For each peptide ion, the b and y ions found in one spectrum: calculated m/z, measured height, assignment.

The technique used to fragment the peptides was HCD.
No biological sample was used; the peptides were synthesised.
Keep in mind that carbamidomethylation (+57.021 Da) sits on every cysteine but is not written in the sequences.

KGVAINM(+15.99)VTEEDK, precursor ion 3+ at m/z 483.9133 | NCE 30
621.2726   1000 (y5)
583.3562   453 (b6)
720.3410   326 (y6)
365.6995   274 (b7++)
469.3133   267 (b5)
262.1397   239 (y2)
730.3916   230 (b7)
520.2249   224 (y4)
356.2292   167 (b4)
147.1128   158 (y1)
391.1823   118 (y3)
292.1818   73 (b6++)
311.1400   68 (y5++)
867.3764   30 (y7)
285.1921   22 (b3)
981.4194   21 (y8)
829.4600   18 (b8)
465.7575   15 (b9++)
186.1237   13 (b2)
360.6742   13 (y6++)

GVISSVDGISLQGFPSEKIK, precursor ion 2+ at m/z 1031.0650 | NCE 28
701.4192   1000 (y6)
1233.6837   981 (y11)
905.5091   556 (y8)
1403.7893   436 (y13)
896.4780   405 (y17++)
1518.8163   389 (y14)
1033.5676   347 (y9)
953.0200   326 (y18++)
1146.6517   254 (y10)
852.9620   204 (y16++)
828.4462   190 (b9)
270.1812   185 (b3)
658.3406   182 (b7)
357.2133   149 (b4)
388.2918   147 (y3)
715.3621   131 (b8)
848.4876   129 (y7)
809.4460   112 (y15++)
1360.7107   103 (b14)
1346.7678   101 (y12)
260.1969   94 (y2)
444.2453   90 (b5)
543.3137   87 (b6)
759.9117   84 (y14++)
1156.6208   74 (b12)
915.4782   69 (b10)
147.1128   68 (y1)
1704.9166   67 (y16)
1617.8846   60 (y15)
517.3344   52 (y4)
604.3665   50 (y5)
1791.9487   30 (y17)
157.0972   26 (b2)
1213.6423   21 (b13)

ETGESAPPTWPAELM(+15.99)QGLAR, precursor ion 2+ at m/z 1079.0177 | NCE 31
791.9059   1000 (y14++)
1101.5721   353 (y10)
1582.8046   180 (y14)
1485.7518   91 (y13)
1287.6514   63 (y11)
743.3796   54 (y13++)
288.1190   41 (b3)
575.2308   40 (b6)
175.1190   36 (y1)
1056.4633   30 (b10)
644.3293   16 (y11++)
551.2897   13 (y10++)
804.4396   12 (y7)
417.1616   12 (b4)
870.3840   11 (b9)
933.4822   11 (y8)